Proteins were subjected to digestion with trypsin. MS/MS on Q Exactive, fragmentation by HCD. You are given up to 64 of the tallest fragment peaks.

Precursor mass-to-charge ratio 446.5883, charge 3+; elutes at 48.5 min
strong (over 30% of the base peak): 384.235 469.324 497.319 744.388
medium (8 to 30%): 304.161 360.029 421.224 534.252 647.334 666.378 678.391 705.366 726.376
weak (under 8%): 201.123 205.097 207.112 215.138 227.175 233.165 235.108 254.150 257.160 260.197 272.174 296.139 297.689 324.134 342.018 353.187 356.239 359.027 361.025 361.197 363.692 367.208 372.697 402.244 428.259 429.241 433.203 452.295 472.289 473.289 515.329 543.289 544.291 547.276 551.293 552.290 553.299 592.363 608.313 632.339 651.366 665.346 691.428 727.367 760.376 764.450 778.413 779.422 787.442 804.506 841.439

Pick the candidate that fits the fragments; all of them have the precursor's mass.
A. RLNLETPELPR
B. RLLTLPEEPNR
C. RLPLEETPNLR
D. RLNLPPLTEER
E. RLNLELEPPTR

D fits best.

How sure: 0.99
Identified fragments:
mz,ion
497.32,b4
744.39,y6
469.32,a4
384.24,b3
534.25,y4
647.33,y5
304.16,y2
726.38,y6-H2O
421.22,y7²⁺
841.44,y7
297.69,b5²⁺
372.70,y6²⁺
727.37,y6-NH3
433.20,y3
215.14,LT internal
804.51,b7
363.69,y6-H2O²⁺
691.43,b6
356.24,a3
367.21,b3-NH3